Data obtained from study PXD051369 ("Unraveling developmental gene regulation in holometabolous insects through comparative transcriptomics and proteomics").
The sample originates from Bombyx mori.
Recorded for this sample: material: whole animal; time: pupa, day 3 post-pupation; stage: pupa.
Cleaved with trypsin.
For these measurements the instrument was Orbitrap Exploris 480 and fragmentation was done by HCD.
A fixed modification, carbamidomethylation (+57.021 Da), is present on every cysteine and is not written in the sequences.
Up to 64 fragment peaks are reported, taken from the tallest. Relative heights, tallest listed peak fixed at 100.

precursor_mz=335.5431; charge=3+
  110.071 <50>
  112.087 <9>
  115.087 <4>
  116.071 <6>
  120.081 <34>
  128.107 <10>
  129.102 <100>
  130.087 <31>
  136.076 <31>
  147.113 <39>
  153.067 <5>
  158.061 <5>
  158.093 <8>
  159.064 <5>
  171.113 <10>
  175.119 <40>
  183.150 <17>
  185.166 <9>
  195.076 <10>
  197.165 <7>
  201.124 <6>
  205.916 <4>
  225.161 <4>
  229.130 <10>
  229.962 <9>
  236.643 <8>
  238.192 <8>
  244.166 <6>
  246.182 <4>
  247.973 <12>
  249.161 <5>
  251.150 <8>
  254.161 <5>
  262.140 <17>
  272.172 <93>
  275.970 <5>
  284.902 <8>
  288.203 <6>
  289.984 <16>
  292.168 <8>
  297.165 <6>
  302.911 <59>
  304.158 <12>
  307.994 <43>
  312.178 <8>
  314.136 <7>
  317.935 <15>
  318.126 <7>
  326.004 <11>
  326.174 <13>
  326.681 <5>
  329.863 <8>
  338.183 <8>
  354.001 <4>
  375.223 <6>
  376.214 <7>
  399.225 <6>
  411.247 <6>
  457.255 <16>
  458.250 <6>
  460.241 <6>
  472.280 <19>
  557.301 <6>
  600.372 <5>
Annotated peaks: 147.113 y(1)+ +K, 262.140 y(2)+ +D, 375.223 y(3)+ +I, 472.280 y(4)+ +P, 236.643 y(4)++, 600.372 y(5)+ +K, 129.102 y(1)-H2O+, 130.087 y(1)-NH3+, 225.161 b(2)-NH3+, 136.076 imm(Y)
Plausible peptides: {"KIYKPIDK": "very high"}
Calculated mass: 1003.6066 Da | Backbone bonds with an ion: 5 of 7 | From protein: Cuticle protein (101739838, A0A8R2APJ6) | Observed mass: 1003.607 Da | Order not fixed by the main ion series: K1-Y3